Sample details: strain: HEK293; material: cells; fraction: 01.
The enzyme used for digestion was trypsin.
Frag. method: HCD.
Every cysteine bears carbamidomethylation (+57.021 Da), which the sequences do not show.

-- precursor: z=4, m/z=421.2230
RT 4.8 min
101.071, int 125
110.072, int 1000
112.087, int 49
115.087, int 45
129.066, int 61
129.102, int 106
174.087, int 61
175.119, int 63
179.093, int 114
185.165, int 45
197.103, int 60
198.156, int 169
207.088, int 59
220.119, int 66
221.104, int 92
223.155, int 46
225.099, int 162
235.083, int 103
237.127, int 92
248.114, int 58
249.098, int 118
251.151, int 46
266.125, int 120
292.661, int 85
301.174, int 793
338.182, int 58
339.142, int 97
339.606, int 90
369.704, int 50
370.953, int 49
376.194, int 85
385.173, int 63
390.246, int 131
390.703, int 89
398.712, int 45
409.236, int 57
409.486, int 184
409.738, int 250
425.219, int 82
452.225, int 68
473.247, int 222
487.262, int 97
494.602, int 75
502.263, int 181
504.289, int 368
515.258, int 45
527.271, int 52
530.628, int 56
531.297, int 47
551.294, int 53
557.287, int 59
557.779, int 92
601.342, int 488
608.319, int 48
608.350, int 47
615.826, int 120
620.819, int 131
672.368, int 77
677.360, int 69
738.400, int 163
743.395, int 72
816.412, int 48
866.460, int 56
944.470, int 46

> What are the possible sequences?
NSHLVQHQHPNSRK
Match confidence: almost certain, 99%

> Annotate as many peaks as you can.
* 101.071 = Q immonium
* 110.072 = H immonium
* 112.087 = R-NH3 immonium
* 129.102 = y1-H2O
* 174.087 = a2
* 197.103 = internal-SH-CO
* 207.088 = internal-SH-H2O
* 223.155 = internal-HL-CO
* 225.099 = internal-SH
* 251.151 = internal-HL
* 266.125 = internal-QH
* 292.661 = y5-NH3++
* 301.174 = y5++
* 338.182 = internal-SHL
* 339.142 = b3
* 369.704 = y6++
* 370.953 = y12++++
* 390.246 = y3
* 425.219 = y7-NH3++
* 452.225 = b4
* 487.262 = y4-NH3
* 502.263 = y8++
* 504.289 = y4
* 551.294 = b5
* 557.287 = y9-H2O++
* 557.779 = y9-NH3++
* 601.342 = y5
* 615.826 = y10++
* 672.368 = y11++
* 738.400 = y6
* 816.412 = b7
* 866.460 = y7
* 944.470 = b8